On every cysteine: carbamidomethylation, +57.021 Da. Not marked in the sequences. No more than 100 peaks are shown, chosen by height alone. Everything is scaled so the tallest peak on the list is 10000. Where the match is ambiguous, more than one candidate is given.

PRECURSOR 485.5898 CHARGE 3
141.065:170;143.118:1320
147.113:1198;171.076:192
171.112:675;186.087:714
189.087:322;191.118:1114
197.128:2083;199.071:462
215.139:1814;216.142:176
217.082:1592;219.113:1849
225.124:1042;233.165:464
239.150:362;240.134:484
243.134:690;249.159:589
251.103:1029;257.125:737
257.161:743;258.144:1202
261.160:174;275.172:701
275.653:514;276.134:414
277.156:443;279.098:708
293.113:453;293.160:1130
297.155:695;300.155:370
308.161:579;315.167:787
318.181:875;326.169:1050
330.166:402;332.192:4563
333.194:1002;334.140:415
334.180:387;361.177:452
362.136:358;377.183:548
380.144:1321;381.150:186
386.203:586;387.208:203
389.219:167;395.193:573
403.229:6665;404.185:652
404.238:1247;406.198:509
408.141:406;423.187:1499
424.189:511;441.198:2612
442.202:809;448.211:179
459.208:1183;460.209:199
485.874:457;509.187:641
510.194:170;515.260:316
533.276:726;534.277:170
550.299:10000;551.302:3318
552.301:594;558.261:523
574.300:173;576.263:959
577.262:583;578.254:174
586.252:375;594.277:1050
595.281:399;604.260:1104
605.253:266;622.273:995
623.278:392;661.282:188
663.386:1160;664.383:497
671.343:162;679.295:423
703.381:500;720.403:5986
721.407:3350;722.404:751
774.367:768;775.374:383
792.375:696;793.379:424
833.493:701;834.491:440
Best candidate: ELTDYLGIFAGQK - almost certain
Modified residues: none | Monoisotopic mass: 1453.7453 Da | Precursor error: +1.6 ppm | Cleavages seen: 10 of 12 | Protein's organism: Bdellovibrio bacteriovorus | Measured neutral mass: 1453.748 Da
Fragment annotation: 143.118: internal-LG-CO, 147.113: y1, 171.112: internal-LG, 186.087: internal-GQ, 189.087: internal-TD-CO, 191.118: internal-FA-CO, 199.071: internal-TD-H2O, 215.139: a2, 216.142: a2 isotope, 217.082: internal-TD, 219.113: internal-FA, 225.124: b2-H2O, 233.165: internal-IF-CO, 243.134: b2, 249.159: internal-YL-CO, 251.103: internal-DY-CO, 257.125: internal-AGQ, 257.161: y2-H2O, 258.144: y2-NH3, 261.160: internal-IF, 275.172: y2, 275.653: y5 2+, 276.134: internal-FAG, 277.156: internal-YL, 279.098: internal-DY, 315.167: y3-NH3, 318.181: internal-GIF, 326.169: b3-H2O, 330.166: internal-LTD, 332.192: y3, 333.194: y3 isotope, 362.136: internal-TDY-H2O, 380.144: internal-TDY, 381.150: internal-TDY isotope, 386.203: y4-NH3, 387.208: y4-NH3 isotope, 389.219: internal-GIFA, 403.229: y4, 441.198: b4-H2O, 442.202: b4-H2O isotope, 459.208: b4, 460.209: b4 isotope, 533.276: y5-NH3, 534.277: y5-NH3 isotope, 550.299: y5, 551.302: y5 isotope, 552.301: y5 2nd isotope, 594.277: a5, 595.281: a5 isotope, 604.260: b5-H2O, 622.273: b5, 623.278: b5 isotope, 663.386: y6, 703.381: y7-NH3, 720.403: y7, 721.407: y7 isotope, 722.404: y7 2nd isotope, 774.367: b7-H2O, 775.374: b7-H2O isotope, 792.375: b7, 793.379: b7 isotope, 833.493: y8, 834.491: y8 isotope

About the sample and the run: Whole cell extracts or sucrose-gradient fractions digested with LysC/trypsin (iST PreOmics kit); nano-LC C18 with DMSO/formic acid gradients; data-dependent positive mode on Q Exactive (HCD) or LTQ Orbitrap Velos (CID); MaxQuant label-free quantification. Conditions of this sample: organism: Bdellovibrio bacteriovorus; material: cells; extract: whole cell extract; method: Q Exactive, HCD, 120 min gradient. Digestion of the proteins employed trypsin. The method of fragmentation was HCD.